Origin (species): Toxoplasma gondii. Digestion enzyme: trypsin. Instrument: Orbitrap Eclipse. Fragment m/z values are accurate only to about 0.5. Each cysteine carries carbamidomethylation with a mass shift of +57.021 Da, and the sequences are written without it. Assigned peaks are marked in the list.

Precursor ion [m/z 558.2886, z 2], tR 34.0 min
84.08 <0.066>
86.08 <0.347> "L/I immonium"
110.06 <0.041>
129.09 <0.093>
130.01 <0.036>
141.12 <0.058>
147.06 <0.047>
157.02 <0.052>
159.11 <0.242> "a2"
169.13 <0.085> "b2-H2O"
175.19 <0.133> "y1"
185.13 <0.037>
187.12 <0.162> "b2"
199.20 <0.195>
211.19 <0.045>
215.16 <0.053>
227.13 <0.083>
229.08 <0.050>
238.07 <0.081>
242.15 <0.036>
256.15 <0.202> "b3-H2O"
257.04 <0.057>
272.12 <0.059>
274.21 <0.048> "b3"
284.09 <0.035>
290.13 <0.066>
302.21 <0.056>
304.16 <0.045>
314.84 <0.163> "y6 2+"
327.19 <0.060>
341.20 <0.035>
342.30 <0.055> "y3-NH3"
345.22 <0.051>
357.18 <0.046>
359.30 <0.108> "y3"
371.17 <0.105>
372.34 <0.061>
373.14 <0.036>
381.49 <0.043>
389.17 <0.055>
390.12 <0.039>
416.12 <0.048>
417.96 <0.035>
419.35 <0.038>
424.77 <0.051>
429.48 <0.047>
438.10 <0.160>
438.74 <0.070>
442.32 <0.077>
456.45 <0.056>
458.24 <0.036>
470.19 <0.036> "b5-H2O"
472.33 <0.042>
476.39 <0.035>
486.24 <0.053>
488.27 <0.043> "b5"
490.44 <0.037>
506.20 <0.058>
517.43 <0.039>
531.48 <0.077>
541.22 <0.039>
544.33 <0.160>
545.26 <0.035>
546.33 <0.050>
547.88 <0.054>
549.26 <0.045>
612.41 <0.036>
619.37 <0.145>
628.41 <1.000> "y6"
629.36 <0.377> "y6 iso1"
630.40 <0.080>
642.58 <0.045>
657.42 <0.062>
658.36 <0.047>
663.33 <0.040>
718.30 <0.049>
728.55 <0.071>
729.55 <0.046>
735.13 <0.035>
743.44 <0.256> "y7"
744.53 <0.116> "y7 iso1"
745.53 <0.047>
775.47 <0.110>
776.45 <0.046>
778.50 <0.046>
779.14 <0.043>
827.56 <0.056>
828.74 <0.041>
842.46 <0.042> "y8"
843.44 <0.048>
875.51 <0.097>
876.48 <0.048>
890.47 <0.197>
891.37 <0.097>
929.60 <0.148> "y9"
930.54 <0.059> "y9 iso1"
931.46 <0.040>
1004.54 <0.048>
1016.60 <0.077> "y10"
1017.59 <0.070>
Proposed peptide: VSSVDPGDALR - 99%
Elemental formula: C46H78N14O18; Share of listed intensity explained: 43%; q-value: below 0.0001; Source protein: Cyclic nucleotide-binding domain-containing protein (TGME49_219070, S8EN17); Species: Toxoplasma gondii; Observed mass: 1114.563 Da; Residues the ladder does not order: P6-D8, A9-L10